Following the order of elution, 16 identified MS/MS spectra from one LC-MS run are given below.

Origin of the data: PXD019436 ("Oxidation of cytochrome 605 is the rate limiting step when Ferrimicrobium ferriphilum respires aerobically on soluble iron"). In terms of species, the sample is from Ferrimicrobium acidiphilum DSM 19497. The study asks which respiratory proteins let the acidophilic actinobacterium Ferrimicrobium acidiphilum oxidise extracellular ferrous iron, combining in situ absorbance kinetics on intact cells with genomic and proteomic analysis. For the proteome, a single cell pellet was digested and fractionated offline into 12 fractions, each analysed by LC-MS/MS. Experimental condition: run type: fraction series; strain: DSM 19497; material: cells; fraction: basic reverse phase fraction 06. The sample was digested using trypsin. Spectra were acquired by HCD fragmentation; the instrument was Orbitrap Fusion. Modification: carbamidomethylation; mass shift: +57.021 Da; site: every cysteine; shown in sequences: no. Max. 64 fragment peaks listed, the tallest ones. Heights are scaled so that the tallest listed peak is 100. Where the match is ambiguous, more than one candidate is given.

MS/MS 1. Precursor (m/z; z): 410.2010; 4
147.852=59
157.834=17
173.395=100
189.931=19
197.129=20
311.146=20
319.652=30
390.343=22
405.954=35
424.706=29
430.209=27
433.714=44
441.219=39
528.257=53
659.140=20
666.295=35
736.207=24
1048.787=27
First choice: ERQDHLSMLSHER (0.90)
PTMs: none
Precursor error: +0.6 ppm
Protein's organism: Ferrimicrobium acidiphilum
Ion assignments:
| m/z | ion |
|---|---|
| 528.257 | y4 |
| 433.714 | b7^2 |
| 441.219 | y3 |
| 666.295 | b5 |
| 424.706 | b7-18^2 |
| 430.209 | y7^2 |

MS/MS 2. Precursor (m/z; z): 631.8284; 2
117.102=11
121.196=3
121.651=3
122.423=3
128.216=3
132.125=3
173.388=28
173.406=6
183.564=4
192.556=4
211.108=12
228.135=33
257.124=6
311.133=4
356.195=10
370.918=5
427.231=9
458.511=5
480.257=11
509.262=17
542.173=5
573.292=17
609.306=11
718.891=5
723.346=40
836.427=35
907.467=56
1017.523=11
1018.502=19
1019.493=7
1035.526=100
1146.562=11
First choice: VQQAINEAYAR (0.99)
PTMs: none
Precursor error: +0.6 ppm
Protein's organism: Ferrimicrobium acidiphilum
Ion assignments:
| m/z | ion |
|---|---|
| 1035.526 | y9 |
| 907.467 | y8 |
| 723.346 | y6 |
| 836.427 | y7 |
| 228.135 | b2 |
| 1018.502 | y9-17 |
| 509.262 | y9-18^2 |
| 573.292 | y10-18^2 |
| 211.108 | b2-17 |
| 480.257 | y4 |
| 609.306 | y5 |
| 1017.523 | y9-18 |
| 1146.562 | y10-17 |
| 356.195 | b3 |
| 427.231 | b4 |
| 257.124 | internal QQ |

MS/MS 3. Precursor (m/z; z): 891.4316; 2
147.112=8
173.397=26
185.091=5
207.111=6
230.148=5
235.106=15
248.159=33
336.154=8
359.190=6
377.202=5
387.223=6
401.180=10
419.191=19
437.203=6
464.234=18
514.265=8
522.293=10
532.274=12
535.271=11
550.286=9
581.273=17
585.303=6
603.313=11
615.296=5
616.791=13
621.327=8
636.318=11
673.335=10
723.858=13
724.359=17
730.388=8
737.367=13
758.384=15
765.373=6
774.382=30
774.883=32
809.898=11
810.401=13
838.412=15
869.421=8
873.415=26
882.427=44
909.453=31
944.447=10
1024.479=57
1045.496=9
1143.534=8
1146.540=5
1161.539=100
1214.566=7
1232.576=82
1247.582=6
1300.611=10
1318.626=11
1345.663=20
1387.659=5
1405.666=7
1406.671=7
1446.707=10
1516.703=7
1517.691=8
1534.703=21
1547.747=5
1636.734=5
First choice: YATTLAHDATTTASETK (0.99)
PTMs: none
Precursor error: +0.4 ppm
Protein's organism: Ferrimicrobium acidiphilum
Ion assignments:
| m/z | ion |
|---|---|
| 1161.539 | y11 |
| 1232.576 | y12 |
| 1024.479 | y10 |
| 882.427 | p-18^2 |
| 248.159 | y2 |
| 774.883 | y15^2 M+1 |
| 909.453 | y9 |
| 774.382 | y15^2 |
| 873.415 | b8 |
| 1534.703 | b15 |
| 1345.663 | y13 |
| 419.191 | b4-18 |
| 464.234 | y4 |
| 581.273 | y11^2 |
| 724.359 | y14^2 M+1 |
| 758.384 | b7 |
| 235.106 | b2 |
| 838.412 | y8 |
| 810.401 | y16^2 M+1 |
| 616.791 | y12^2 |
| 737.367 | y7 |
| 723.858 | y14^2 |
| 532.274 | b5-18 |
| 1318.626 | b13 |
| 603.313 | b6-18 |
| 809.898 | y16^2 |
| 636.318 | y6 |
| 535.271 | y5 |
| 673.335 | y13^2 |
| 944.447 | b9 |
| 522.293 | a5 |
| 1446.707 | y14 |
| 1300.611 | b13-18 |
| 1045.496 | b10 |
| 550.286 | b5 |
| 1143.534 | y11-18 |
| 336.154 | b3 |
| 147.112 | y1 |
| 730.388 | a7 |
| 621.327 | b6 |
| 1406.671 | b14 M+1 |
| 1214.566 | y12-18 |
| 1405.666 | b14 |
| 1516.703 | b15-18 |
| 207.111 | a2 |
| 437.203 | b4 |
| 765.373 | y15-18^2 |
| 359.190 | y3-18 |
| 387.223 | internal ATTL |
| 1247.582 | b12 |
| 1146.540 | b11 |
| 1547.747 | y15 |
| 1387.659 | b14-18 |
| 377.202 | y3 |
| 615.296 | b12-18^2 |
| 230.148 | y2-18 |

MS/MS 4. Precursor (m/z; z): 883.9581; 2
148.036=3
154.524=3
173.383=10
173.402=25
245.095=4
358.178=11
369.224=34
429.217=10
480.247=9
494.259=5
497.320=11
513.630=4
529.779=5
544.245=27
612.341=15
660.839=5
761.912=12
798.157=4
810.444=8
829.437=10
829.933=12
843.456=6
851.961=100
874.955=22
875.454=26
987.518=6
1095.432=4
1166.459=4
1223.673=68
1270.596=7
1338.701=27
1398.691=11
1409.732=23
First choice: M(+15.99)PLADPTEQATVKPPR (0.90)
PTMs: oxidation on M1
Precursor error: -0.9 ppm
Protein's organism: Ferrimicrobium acidiphilum
Ion assignments:
| m/z | ion |
|---|---|
| 851.961 | p-64^2 |
| 1223.673 | y11 |
| 369.224 | y3 |
| 544.245 | b5 |
| 1338.701 | y12 |
| 875.454 | p-18^2 M+1 |
| 1409.732 | y13 |
| 874.955 | p-18^2 |
| 612.341 | y11^2 |
| 761.912 | y14^2 |
| 1398.691 | b13 |
| 358.178 | b3 |
| 497.320 | y4 |
| 429.217 | b4 |
| 480.247 | b5-64 |
| 810.444 | y15^2 |
| 1270.596 | b12 |
| 494.259 | internal PLADP |
| 245.095 | b2 |

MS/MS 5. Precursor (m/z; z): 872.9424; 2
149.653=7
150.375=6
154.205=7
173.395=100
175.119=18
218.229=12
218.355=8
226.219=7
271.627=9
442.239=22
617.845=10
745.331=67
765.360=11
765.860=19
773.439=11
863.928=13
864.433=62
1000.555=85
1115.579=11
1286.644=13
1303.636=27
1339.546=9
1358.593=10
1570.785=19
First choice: GRVEGMDQVGSNQVIR (0.90)
PTMs: none
Precursor error: +0.9 ppm
Protein's organism: Ferrimicrobium acidiphilum
Ion assignments:
| m/z | ion |
|---|---|
| 1000.555 | y9 |
| 745.331 | b7 |
| 864.433 | p-17^2 |
| 1303.636 | y12 |
| 442.239 | b4 |
| 1570.785 | b15 |
| 175.119 | y1 |
| 863.928 | p-18^2 |
| 773.439 | y7 |
| 1115.579 | y10 |
| 1358.593 | b13 |

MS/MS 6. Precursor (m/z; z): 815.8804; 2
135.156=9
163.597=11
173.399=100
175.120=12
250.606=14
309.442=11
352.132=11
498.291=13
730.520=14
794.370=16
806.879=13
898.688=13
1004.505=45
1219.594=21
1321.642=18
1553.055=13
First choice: (+42.01)-MHTSQPLPTEYER (0.90)
PTMs: acetylation on the N-terminus
Precursor error: +0.3 ppm
Protein's organism: Ferrimicrobium acidiphilum
Ion assignments:
| m/z | ion |
|---|---|
| 1004.505 | y8 |
| 1219.594 | y10 |
| 794.370 | y6 |
| 806.879 | p-18^2 |
| 175.120 | y1 |

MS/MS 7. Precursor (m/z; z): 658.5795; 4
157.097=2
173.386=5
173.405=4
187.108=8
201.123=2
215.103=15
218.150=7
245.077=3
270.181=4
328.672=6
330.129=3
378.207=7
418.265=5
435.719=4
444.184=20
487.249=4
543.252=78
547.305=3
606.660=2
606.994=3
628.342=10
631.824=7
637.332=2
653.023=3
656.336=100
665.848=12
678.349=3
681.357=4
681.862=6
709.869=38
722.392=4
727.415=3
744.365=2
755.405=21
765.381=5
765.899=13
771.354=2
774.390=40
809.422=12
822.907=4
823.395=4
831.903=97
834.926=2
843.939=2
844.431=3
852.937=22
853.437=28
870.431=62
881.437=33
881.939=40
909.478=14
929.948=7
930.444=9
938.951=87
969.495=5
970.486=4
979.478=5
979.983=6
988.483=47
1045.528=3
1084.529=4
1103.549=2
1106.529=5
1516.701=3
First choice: RGDDVIVDVDEGVRPETTMESLAK (0.99)
PTMs: none
Precursor error: +1.2 ppm
Protein's organism: Ferrimicrobium acidiphilum
Ion assignments:
| m/z | ion |
|---|---|
| 656.336 | b6 |
| 831.903 | y15^2 |
| 938.951 | y17^2 |
| 543.252 | b5 |
| 870.431 | b8 |
| 988.483 | y18^2 |
| 774.390 | y14^2 |
| 881.939 | y16^2 M+1 |
| 709.869 | y13^2 |
| 881.437 | y16^2 |
| 755.405 | b7 |
| 444.184 | b4 |
| 215.103 | internal DV |
| 628.342 | a6 |
| 930.444 | y17-17^2 |
| 187.108 | internal DV-28 |
| 378.207 | b7^2 |
| 929.948 | y17-18^2 |
| 631.824 | y11^2 |
| 218.150 | y2 |
| 979.983 | y18-18^2 M+1 |
| 681.862 | y12^2 M+1 |
| 328.672 | b6^2 |
| 969.495 | b9 |
| 765.381 | y14-18^2 |
| 418.265 | y4 |
| 1106.529 | y10 |
| 979.478 | y18-18^2 |
| 681.357 | y12^2 |
| 823.395 | y15-17^2 |
| 1084.529 | b10 |
| 435.719 | b8^2 |
| 330.129 | internal DDV |
| 678.349 | y6 |
| 547.305 | y5 |
| 245.077 | internal DE |
| 201.123 | y2-17 |
| 157.097 | internal GV |

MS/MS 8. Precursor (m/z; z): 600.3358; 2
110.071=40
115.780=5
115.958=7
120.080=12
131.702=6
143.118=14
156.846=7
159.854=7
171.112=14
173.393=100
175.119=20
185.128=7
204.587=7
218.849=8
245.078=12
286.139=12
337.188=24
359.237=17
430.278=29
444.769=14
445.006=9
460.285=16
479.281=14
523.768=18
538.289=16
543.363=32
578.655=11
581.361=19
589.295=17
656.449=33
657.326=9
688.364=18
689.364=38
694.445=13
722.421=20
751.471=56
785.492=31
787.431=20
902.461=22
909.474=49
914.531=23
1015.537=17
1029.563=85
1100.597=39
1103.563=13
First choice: VADEELIALAR (0.99)
PTMs: none
Precursor error: +1.1 ppm
Protein's organism: Ferrimicrobium acidiphilum
Ion assignments:
| m/z | ion |
|---|---|
| 1029.563 | y9 |
| 1100.597 | y10 |
| 656.449 | y6 |
| 543.363 | y5 |
| 785.492 | y7 |
| 430.278 | y4 |
| 914.531 | y8 |
| 175.119 | y1 |
| 359.237 | y3 |
| 143.118 | a2 |
| 171.112 | b2 |
| 286.139 | b3 |

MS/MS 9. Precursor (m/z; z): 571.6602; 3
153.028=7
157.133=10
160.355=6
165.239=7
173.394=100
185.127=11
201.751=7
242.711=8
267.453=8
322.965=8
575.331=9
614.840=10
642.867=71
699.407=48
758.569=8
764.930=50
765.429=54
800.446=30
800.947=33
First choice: LAMLGLNSMRPIVAAR (0.90)
PTMs: none
Precursor error: -0.1 ppm
Protein's organism: Ferrimicrobium acidiphilum
Ion assignments:
| m/z | ion |
|---|---|
| 642.867 | y12^2 |
| 765.429 | y14^2 M+1 |
| 764.930 | y14^2 |
| 699.407 | y13^2 |
| 800.446 | b8 |
| 185.127 | b2 |
| 157.133 | a2 |

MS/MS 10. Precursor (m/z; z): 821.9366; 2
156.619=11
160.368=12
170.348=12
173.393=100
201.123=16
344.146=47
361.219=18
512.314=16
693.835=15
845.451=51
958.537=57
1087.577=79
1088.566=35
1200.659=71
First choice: VEDVLELNQEISVR (0.90)
PTMs: none
Precursor error: +0.8 ppm
Protein's organism: Ferrimicrobium acidiphilum
Ion assignments:
| m/z | ion |
|---|---|
| 1087.577 | y9 |
| 1200.659 | y10 |
| 958.537 | y8 |
| 845.451 | y7 |
| 344.146 | b3 |
| 361.219 | y3 |
| 201.123 | a2 |

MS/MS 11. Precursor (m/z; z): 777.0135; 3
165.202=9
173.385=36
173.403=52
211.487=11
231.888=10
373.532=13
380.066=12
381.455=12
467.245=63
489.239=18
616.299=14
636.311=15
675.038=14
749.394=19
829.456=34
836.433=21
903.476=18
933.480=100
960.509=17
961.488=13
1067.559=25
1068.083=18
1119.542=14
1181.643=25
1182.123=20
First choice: LSESEFSDWEGEPSLFEGQR (0.90)
PTMs: none
Precursor error: +0.2 ppm
Protein's organism: Ferrimicrobium acidiphilum
Ion assignments:
| m/z | ion |
|---|---|
| 933.480 | y8 |
| 467.245 | y8^2 |
| 836.433 | y7 |
| 749.394 | y6 |
| 489.239 | y4 |
| 636.311 | y5 |
| 1119.542 | y10 |

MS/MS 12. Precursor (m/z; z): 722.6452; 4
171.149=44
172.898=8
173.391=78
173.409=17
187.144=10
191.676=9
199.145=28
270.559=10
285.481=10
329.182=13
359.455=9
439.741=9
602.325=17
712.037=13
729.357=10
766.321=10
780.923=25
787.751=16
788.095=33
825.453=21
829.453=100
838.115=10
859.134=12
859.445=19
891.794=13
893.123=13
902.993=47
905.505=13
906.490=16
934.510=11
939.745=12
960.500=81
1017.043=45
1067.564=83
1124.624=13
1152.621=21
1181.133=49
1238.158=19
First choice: VVNTLGGITIDFPTALKDHYSGLNITK (0.90)
PTMs: none
Precursor error: +0.9 ppm
Protein's organism: Ferrimicrobium acidiphilum
Ion assignments:
| m/z | ion |
|---|---|
| 829.453 | y15^2 |
| 1067.564 | y19^2 |
| 960.500 | y17^2 |
| 1181.133 | y22^2 |
| 902.993 | y16^2 |
| 1017.043 | y18^2 |
| 171.149 | a2 |
| 199.145 | b2 |
| 780.923 | y14^2 |
| 825.453 | y23^3 |
| 1152.621 | y21^2 |
| 602.325 | y16^3 |
| 787.751 | y22^3 |
| 329.182 | internal NTL |
| 712.037 | y19^3 |
| 859.134 | y24^3 |
| 439.741 | y8-17^2 |

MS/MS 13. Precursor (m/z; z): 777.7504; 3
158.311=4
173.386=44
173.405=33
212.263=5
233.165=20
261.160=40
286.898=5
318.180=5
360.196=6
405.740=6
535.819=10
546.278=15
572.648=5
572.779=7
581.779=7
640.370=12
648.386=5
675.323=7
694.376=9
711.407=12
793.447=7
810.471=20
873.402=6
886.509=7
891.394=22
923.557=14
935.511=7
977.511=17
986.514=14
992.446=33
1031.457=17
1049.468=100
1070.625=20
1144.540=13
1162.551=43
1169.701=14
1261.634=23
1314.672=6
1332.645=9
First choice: LFVPTLTNLAVIGTDTEWGQR (0.99)
PTMs: none
Precursor error: +1.0 ppm
Protein's organism: Ferrimicrobium acidiphilum
Ion assignments:
| m/z | ion |
|---|---|
| 1049.468 | y9 |
| 1162.551 | y10 |
| 261.160 | b2 |
| 992.446 | y8 |
| 1261.634 | y11 |
| 891.394 | y7 |
| 233.165 | a2 |
| 1070.625 | b10 |
| 977.511 | y18-18^2 |
| 1031.457 | y9-18 |
| 546.278 | y4 |
| 1169.701 | b11 |
| 986.514 | y18^2 |
| 1144.540 | y10-18 |
| 640.370 | internal PTLTNL |
| 1332.645 | y12 |
| 675.323 | y5 |
| 886.509 | b8 |
| 572.779 | y10-18^2 |
| 581.779 | y10^2 |
| 360.196 | y3 |

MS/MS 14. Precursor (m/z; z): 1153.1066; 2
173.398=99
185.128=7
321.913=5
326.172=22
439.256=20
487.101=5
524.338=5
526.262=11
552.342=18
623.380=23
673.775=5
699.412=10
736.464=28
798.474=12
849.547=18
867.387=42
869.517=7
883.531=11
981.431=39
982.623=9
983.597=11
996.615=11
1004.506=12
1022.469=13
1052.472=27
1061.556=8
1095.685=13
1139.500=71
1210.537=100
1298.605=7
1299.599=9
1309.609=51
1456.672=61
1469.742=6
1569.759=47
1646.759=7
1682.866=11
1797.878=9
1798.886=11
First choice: IALPLDILFVASANPEDYTSR (0.99)
PTMs: none
Precursor error: -0.7 ppm
Protein's organism: Ferrimicrobium acidiphilum
Ion assignments:
| m/z | ion |
|---|---|
| 1210.537 | y11 |
| 1139.500 | y10 |
| 1456.672 | y13 |
| 1309.609 | y12 |
| 1569.759 | y14 |
| 867.387 | y7 |
| 981.431 | y8 |
| 736.464 | b7 |
| 1052.472 | y9 |
| 623.380 | b6 |
| 326.172 | internal PLD |
| 439.256 | internal LPLD |
| 552.342 | internal PLDIL |
| 849.547 | b8 |
| 1095.685 | b10 |
| 1004.506 | y18^2 |
| 1798.886 | y16 M+1 |
| 526.262 | y4 |
| 996.615 | b9 |
| 699.412 | internal PLDILF |
| 1797.878 | y16 |
| 185.128 | b2 |

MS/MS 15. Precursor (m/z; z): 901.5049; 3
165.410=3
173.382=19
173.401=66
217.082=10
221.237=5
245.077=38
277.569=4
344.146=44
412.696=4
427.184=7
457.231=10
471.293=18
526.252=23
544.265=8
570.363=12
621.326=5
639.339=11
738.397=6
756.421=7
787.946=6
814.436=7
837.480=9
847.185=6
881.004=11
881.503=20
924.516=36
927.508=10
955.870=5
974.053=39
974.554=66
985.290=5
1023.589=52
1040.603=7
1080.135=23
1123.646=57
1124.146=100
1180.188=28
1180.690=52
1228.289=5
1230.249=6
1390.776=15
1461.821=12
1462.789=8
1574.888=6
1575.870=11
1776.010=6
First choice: DEVISLVVSSVIAGGHVLLEDVPGVAK (0.99)
PTMs: none
Precursor error: +1.0 ppm
Protein's organism: Ferrimicrobium acidiphilum
Ion assignments:
| m/z | ion |
|---|---|
| 1124.146 | y23^2 M+1 |
| 974.554 | y20^2 M+1 |
| 1123.646 | y23^2 |
| 1180.690 | y24^2 M+1 |
| 1023.589 | y21^2 |
| 344.146 | b3 |
| 974.053 | y20^2 |
| 245.077 | b2 |
| 924.516 | y19^2 |
| 1180.188 | y24^2 |
| 1080.135 | y22^2 |
| 526.252 | b5-18 |
| 881.503 | y18^2 M+1 |
| 471.293 | y5 |
| 1390.776 | y14 |
| 570.363 | y6 |
| 1461.821 | y15 |
| 881.004 | y18^2 |
| 639.339 | b6-18 |
| 457.231 | b4 |
| 217.082 | a2 |
| 927.508 | y9 |
| 837.480 | y17^2 |
| 544.265 | b5 |
| 1040.603 | y10 |
| 814.436 | y8 |
| 756.421 | b7 |
| 787.946 | y16^2 |
| 1574.888 | y16 |
| 1776.010 | b18 |
| 738.397 | b7-18 |

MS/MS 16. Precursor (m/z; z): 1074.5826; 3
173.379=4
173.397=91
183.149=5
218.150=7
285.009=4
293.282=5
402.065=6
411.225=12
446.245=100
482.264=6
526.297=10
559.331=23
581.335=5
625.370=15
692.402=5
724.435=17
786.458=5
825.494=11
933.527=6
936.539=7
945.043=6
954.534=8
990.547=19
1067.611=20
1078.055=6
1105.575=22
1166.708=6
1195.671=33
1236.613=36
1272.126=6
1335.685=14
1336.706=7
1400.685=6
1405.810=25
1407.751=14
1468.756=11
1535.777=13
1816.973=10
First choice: GLGAQVVVTEIQPLPALEAVMDGFQVLPMAK (0.99)
PTMs: none
Precursor error: +0.6 ppm
Protein's organism: Ferrimicrobium acidiphilum
Ion assignments:
| m/z | ion |
|---|---|
| 446.245 | y4 |
| 1236.613 | y11 |
| 1195.671 | b12 |
| 1405.810 | b14 |
| 559.331 | y5 |
| 1105.575 | y10 |
| 1067.611 | b11 |
| 990.547 | y9 |
| 724.435 | b8 |
| 625.370 | b7 |
| 1335.685 | y12 |
| 1535.777 | y14 |
| 411.225 | internal PALE |
| 825.494 | b9 |
| 526.297 | b6 |
| 954.534 | b10 |
| 218.150 | y2 |
| 933.527 | y8 |
| 482.264 | internal PALEA |
| 786.458 | y7 |
| 581.335 | internal PALEAV |